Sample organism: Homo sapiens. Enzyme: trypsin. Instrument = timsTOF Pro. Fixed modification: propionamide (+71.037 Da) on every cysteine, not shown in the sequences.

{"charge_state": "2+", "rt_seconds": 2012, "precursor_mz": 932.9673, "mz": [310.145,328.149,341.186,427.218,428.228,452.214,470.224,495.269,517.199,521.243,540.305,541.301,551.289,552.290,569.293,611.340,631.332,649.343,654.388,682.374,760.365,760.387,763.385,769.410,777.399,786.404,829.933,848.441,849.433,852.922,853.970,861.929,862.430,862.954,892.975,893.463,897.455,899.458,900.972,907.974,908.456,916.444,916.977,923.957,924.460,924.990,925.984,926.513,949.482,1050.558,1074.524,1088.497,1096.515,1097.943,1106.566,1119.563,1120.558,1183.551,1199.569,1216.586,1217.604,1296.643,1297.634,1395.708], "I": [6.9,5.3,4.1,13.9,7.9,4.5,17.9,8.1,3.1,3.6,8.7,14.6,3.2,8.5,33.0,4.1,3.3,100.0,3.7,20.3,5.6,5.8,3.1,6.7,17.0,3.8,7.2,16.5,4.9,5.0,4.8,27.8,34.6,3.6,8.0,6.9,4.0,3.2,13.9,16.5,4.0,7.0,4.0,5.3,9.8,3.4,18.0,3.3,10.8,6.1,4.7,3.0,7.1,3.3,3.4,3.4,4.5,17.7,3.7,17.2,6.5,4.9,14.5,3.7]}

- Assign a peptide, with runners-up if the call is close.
  AAPTEVLSM(+15.99)TAQPGPGHGK
Certainty: confident

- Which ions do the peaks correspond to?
  y5 495.27
y6 552.29
y7 649.34
y8 777.40
y9 848.44
y10 949.48
y11 1096.52
y12 1183.55
y13 1296.64
y14 1395.71
y17²⁺ 861.93
y18²⁺ 897.46
b4 341.19
b5 470.22
b6 569.29
b7 682.37
b8 769.41
b9 916.44
b12 1216.59
y8-NH3 760.37
y12-CH4SO 1119.56
y17-CH4SO²⁺ 829.93
y17-H2O²⁺ 852.92
b5-H2O 452.21
b6-H2O 551.29
b12-NH3 1199.57
a6 541.30
precursor-CH4SO²⁺ 900.97
precursor-H2O²⁺ 923.96
precursor-NH3²⁺ 924.46
internal PTE 328.15
internal PTEV 427.22
internal PTEVL 540.31
y17²⁺ M+1 862.43
y12-CH4SO M+1 1120.56

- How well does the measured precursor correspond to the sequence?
  Theory gives m/z 932.9647; the error is then +2.8 ppm.